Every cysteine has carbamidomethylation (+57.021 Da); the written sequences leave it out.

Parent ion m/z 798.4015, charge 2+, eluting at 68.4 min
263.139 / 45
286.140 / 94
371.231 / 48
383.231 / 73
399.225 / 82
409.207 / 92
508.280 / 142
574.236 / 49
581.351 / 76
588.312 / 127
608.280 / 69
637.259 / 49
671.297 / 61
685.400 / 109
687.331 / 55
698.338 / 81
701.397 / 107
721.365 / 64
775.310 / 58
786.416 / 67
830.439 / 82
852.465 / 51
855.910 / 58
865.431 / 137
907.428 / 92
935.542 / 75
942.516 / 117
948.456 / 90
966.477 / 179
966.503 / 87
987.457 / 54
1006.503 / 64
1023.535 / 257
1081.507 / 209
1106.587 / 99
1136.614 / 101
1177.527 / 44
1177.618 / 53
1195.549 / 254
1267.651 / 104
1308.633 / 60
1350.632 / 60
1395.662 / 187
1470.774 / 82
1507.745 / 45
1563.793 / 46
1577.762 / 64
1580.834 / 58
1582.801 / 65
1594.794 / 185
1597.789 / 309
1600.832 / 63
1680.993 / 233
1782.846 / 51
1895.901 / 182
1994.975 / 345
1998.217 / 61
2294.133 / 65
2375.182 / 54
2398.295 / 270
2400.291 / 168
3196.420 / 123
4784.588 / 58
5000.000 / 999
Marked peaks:
ion	m/z
y3 +FDK	409.207
y4 +V	508.280
y7 +EDI	865.431
y8 +T	966.477
y9 +D	1081.507
y10 +N	1195.549
y11 +L	1308.633
y12 +S	1395.662
y12^2+	698.338
y8-H2O	948.456
y10-H2O	1177.527
b4-H2O	383.231
Plausible peptides: {"SISLNDTEDIVFDK": 0.99}
Molecular formula: C69H110N16O27 | Calculated monoisotopic mass: 1594.7726 Da | Explained intensity: 20% | Cleavages seen: 8 of 13 | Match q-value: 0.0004 | Observed mass: 1594.788 Da | Residues the ladder does not order: S1-I2, E8-I10, F12-K14

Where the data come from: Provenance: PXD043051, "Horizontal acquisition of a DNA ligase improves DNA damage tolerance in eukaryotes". Sample from Adineta vaga. Sample details: material: whole animal soluble protein extract. Enzyme: trypsin. Tandem mass spectra were obtained on timsTOF Pro.